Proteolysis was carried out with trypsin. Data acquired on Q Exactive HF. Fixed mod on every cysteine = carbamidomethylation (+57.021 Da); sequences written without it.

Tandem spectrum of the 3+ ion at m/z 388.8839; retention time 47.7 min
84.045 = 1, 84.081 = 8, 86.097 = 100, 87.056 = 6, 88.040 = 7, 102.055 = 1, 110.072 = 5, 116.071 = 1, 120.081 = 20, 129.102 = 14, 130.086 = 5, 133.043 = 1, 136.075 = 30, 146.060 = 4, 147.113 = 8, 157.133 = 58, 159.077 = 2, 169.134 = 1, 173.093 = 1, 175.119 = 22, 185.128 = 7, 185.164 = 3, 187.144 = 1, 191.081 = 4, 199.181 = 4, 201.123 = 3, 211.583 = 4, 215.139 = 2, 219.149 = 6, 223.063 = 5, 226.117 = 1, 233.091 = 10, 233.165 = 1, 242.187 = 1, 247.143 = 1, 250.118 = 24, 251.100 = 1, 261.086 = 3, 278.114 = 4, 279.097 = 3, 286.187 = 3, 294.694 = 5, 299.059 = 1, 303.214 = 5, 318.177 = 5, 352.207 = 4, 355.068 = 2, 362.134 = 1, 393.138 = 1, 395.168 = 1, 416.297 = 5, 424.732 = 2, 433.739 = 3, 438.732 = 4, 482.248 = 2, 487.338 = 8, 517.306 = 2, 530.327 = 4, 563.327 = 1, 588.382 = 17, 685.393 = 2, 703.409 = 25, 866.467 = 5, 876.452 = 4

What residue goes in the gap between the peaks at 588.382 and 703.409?
They sit 115.027 apart, and that matches aspartate (D) (residue mass 115.027).

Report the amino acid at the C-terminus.
Arginine (R).

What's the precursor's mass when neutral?
First m/z − 1.00728, then × 3: 1163.630 Da.

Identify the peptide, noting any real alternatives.
AINYDTALKR
ID confidence: very strong, 99%
Competing matches: none in contention

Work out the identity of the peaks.
175.119 y(1) +R; 303.214 y(2) +K; 416.297 y(3) +L; 487.338 y(4) +A; 588.382 y(5) +T; 294.694 y(5)++; 703.409 y(6) +D; 352.207 y(6)++; 866.467 y(7) +Y; 433.739 y(7)++; 185.128 b(2) +AI; 286.187 y(2)-NH3; 685.393 y(6)-H2O; 424.732 y(7)-H2O++; 482.248 y(8)-NH3++; 157.133 a(2); 173.093 internal TA; 242.187 internal LK; 250.118 internal NY-CO; 251.100 internal YD-CO; 278.114 internal NY; 279.097 internal YD; 393.138 internal NYD; 84.081 imm K-NH3; 86.097 imm L/I; 87.056 imm N; 88.040 imm D; 136.075 imm Y

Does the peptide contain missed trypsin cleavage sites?
n = 1; after K9.

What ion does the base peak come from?
The peak at m/z 86.097 is imm L/I: the immonium ion of leucine or isoleucine.

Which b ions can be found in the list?
b2.

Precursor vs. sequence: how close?
The theoretical value, m/z 388.8839, yields a relative error of 0.0 ppm.